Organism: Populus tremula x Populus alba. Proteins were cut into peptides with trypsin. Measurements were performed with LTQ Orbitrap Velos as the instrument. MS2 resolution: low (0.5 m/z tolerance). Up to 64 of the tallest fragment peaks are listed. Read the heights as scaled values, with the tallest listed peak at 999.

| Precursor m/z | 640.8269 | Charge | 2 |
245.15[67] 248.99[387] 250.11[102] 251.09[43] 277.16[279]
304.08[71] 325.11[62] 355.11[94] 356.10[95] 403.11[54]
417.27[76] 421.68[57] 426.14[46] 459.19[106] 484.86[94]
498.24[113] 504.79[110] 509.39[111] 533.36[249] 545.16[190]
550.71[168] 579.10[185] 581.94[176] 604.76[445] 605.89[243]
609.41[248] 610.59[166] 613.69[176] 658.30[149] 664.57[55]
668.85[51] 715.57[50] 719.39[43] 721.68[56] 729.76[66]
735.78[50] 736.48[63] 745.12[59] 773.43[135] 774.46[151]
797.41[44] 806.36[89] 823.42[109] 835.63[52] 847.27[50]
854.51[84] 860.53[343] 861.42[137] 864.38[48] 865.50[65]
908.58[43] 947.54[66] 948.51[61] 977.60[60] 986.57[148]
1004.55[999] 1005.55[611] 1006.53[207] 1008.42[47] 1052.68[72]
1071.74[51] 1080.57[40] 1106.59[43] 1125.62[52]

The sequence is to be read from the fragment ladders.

The precursor appears at m/z 640.8269 with charge 2+; its neutral mass is 1279.639 Da.

y series from the C-terminal end, starting value H2O + H+ (19.018):
y2 304.08: +285.06 = a mass that would fit E + R, or V + W
y3 417.27: +113.19 = L/I
y4 545.16: +127.89 = K/Q
y5 658.30: +113.14 = L/I
y6 773.43: +115.13 = D
y7 860.53: +87.10 = S
y8 947.54: +87.01 = S
y9 1004.55: +57.01 = G
Going from the last y ion to the whole peptide (MH+): 276.10 = a mass that would fit E + F, or E + M(+15.99), or L/I + Y

Beginning at a proton (1.007), read the b ions from the N-terminus:
b2 277.16: +276.15 = a mass that would fit E + F, or E + M(+15.99), or L/I + Y
b(n) 736.48: +459.32 = a gap (residues unknown)
b(n) 864.38: +127.90 = K/Q
b(n) 977.60: +113.22 = L/I
b(n) 1106.59: +128.99 = E
Subtracting water and the last b ion from MH+: 156.05 = R

So far the sequence reads [276.15]GSSDL(K/Q)LER, with masses in place of the unread parts. L is written for L/I.

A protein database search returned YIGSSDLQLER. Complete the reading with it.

The gap of 276.15 is YI, calculated 276.147.
Its calculated mass is 1279.641 Da, and the precursor gives 1279.639.

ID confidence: 99%
Interpreted peaks: [(304.08, "y2 +ER"), (417.27, "y3 +L"), (545.16, "y4 +Q"), (658.30, "y5 +L"), (773.43, "y6 +D"), (860.53, "y7 +S"), (947.54, "y8 +S"), (1004.55, "y9 +G"), (277.16, "b2 +YI"), (736.48, "b7"), (864.38, "b8 +Q"), (977.60, "b9 +L"), (1106.59, "b10 +E"), (986.57, "y9-H2O"), (403.11, "b4-H2O"), (847.27, "b8-NH3"), (248.99, "a2"), (861.42, "y7 iso1"), (1005.55, "y9 iso1")]